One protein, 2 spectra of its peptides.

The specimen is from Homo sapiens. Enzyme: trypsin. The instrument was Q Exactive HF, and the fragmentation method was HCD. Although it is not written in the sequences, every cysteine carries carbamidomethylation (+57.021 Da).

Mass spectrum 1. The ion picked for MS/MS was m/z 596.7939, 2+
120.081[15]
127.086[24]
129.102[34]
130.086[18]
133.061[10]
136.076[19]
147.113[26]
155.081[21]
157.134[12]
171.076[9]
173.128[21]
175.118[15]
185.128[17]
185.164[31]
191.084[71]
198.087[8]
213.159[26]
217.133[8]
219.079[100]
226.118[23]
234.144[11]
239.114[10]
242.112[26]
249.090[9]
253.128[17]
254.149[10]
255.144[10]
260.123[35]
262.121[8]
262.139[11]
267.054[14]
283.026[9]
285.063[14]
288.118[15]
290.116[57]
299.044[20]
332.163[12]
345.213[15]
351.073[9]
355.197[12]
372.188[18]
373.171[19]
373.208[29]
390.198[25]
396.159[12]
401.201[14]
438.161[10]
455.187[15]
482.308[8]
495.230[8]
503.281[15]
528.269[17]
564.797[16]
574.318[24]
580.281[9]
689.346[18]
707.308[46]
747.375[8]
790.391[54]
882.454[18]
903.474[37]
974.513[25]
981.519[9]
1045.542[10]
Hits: {"M[Oxidation]AALTDAIQDK": "almost certain"}
Marked peaks:
129.102: y1-H2O
130.086: y1-NH3
147.113: y1
155.081: b2-CH4SO
157.134: int(AL-CO)
185.128: int(AL)
191.084: a2
219.079: b2
226.118: b3-CH4SO
262.121: a3
262.139: y2
288.118: int(TDA)
290.116: b3
372.188: y3-H2O
373.171: y3-NH3
390.198: y3
401.201: int(ALTD)
503.281: y4
564.797: precursor-CH4SO^2
574.318: y5
689.346: y6
790.391: y7
903.474: y8
974.513: y9
1045.542: y10

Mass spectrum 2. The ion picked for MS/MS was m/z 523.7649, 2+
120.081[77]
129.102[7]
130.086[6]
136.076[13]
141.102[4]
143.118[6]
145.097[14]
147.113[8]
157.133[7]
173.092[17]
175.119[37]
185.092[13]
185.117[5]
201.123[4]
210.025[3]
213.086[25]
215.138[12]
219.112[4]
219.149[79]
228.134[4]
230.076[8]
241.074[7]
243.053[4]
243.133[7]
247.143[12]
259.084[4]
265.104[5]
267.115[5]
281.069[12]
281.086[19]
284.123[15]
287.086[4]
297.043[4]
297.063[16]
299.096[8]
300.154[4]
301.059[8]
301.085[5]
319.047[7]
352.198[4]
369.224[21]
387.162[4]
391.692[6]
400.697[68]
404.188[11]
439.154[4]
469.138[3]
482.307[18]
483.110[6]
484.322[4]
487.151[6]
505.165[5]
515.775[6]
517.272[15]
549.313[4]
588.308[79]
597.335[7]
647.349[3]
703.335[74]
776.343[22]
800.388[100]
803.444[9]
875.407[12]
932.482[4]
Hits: {"FVPDALNDR": "almost certain"}
Marked peaks:
120.081: imm(F)
175.119: y1
185.092: int(PD-CO)
213.086: int(PD)
219.149: a2
228.134: int(LN)
230.076: int(ND)
247.143: b2
284.123: int(PDA)
300.154: int(DAL)
387.162: y3-NH3
391.692: y7-H2O^2
400.697: y7^2
404.188: y3
517.272: y4
588.308: y5
703.335: y6
800.388: y7

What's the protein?
Stalled ribosome sensor GCN1 (GCN1, Q92616).